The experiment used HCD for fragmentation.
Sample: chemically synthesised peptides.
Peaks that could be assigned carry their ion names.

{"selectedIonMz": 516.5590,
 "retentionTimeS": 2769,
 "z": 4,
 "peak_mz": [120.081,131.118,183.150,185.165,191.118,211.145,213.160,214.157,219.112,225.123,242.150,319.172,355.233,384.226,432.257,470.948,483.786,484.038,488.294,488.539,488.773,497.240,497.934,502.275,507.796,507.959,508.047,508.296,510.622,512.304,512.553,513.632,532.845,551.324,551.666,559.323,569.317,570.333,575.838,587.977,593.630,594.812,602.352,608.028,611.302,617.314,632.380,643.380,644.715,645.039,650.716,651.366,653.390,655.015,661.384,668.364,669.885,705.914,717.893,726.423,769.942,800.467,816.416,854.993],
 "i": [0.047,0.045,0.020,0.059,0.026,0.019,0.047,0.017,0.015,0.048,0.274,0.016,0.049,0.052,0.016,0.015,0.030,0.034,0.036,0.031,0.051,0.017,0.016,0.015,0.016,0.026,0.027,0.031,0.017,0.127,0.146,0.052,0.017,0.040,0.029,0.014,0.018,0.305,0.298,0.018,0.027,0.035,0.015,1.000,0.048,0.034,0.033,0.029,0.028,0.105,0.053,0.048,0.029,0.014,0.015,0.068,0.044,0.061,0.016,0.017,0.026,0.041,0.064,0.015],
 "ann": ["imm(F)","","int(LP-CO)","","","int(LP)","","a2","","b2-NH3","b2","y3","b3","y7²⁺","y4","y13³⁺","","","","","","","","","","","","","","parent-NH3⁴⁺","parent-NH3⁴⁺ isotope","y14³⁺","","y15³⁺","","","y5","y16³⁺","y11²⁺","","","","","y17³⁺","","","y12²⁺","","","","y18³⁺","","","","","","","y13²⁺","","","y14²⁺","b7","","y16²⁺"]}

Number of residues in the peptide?
19 residues in total.

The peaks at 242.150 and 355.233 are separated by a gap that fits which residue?
A difference of 113.083 is observed; it matches leucine or isoleucine (L/I), residue mass 113.084.

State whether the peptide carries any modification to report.
None.

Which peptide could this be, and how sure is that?
LQLGLQFLPGKTVVHLGSR (confidence 99%)

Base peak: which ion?
m/z 608.028 is assigned as y17³⁺, that is, the last 17 residues (LGLQFLPGKTVVHLGSR), charge 3+.

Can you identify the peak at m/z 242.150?
Assignment for m/z 242.150: b2, i.e. the first 2 residues (LQ), charge 1+.

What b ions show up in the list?
b2, b3 and b7.

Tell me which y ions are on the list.
y3, y4, y5, y7, y11, y12, y13, y14, y15, y16, y17 and y18.